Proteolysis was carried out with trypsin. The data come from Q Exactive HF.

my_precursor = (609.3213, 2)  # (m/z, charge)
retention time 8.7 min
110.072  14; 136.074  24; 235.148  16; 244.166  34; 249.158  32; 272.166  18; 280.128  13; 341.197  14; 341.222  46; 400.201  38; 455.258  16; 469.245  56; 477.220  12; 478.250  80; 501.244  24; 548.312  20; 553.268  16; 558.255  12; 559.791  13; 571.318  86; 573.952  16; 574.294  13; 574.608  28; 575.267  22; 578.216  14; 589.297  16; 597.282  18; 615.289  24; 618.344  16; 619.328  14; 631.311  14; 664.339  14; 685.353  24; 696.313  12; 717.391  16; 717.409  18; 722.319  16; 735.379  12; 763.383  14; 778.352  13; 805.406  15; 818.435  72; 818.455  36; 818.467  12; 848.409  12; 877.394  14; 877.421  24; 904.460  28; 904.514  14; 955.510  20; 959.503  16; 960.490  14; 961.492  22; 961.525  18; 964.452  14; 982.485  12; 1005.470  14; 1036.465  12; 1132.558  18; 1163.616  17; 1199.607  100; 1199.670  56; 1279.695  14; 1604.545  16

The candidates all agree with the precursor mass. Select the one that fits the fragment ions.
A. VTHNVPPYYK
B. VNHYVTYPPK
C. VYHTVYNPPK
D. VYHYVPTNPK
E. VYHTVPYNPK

C fits best. Number of matched b and y ions: 1 for A, 4 for B, 12 for C, 6 for D and 8 for E.

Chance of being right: 99%
Assignments: {"H immonium": 110.072, "Y immonium": 136.074, "a2": 235.148, "y2": 244.166, "y3": 341.222, "b3": 400.201, "y4": 455.258, "y8-H2O++": 469.245, "y8++": 478.250, "b4": 501.244, "y9++": 559.791, "y6": 717.391, "a6": 735.379, "b6": 763.383, "y7": 818.435, "b7": 877.421, "y8": 955.510}